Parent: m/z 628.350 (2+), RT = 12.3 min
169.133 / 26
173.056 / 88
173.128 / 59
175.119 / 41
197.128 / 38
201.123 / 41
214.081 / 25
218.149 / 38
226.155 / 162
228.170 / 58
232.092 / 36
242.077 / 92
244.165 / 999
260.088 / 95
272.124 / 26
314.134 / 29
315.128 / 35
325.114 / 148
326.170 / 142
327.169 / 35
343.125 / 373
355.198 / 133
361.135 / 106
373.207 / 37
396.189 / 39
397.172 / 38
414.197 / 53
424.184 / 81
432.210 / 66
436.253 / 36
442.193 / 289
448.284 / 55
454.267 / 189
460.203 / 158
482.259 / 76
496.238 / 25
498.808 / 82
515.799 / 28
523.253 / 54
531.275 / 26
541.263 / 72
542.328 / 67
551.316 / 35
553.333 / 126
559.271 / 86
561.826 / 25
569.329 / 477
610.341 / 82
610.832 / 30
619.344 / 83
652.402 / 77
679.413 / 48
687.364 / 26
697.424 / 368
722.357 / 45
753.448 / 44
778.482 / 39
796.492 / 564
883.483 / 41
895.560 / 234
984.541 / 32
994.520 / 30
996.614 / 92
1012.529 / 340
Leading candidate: DGSTVVKPVEPK [99%]
Mods: none
Molecular formula: C55H94N14O19
Share of listed intensity explained: 83%
Neutral mass: 1254.685 Da
Annotated peaks:
169.133  int PV-CO
173.056  b(2)
173.128  int TV-CO
197.128  int PV
201.123  int TV
226.155  y(2)-H2O
228.170  int VK
232.092  a(3)
242.077  b(3)-H2O
244.165  y(2)
260.088  b(3)
326.170  int PVE
343.125  b(4)-H2O
355.198  y(3)-H2O
361.135  b(4)
373.207  y(3)
432.210  a(5)
442.193  b(5)-H2O
448.284  y(8)^2
454.267  y(4)-H2O
460.203  b(5)
498.808  y(9)^2
531.275  a(6)
541.263  b(6)-H2O
542.328  y(10)^2
551.316  y(5)-H2O
559.271  b(6)
561.826  y(11)-H2O^2
569.329  y(5)
619.344  precursor-H2O^2
679.413  y(6)-H2O
687.364  b(7)
697.424  y(6)
778.482  y(7)-H2O
796.492  y(7)
883.483  b(9)
895.560  y(8)
984.541  a(10)
994.520  b(10)-H2O
996.614  y(9)
1012.529  b(10)

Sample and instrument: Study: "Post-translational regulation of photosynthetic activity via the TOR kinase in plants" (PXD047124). Material from Nicotiana benthamiana was analysed. Proteolysis: trypsin. Acquisition details: instrument Q Exactive, fragmentation HCD.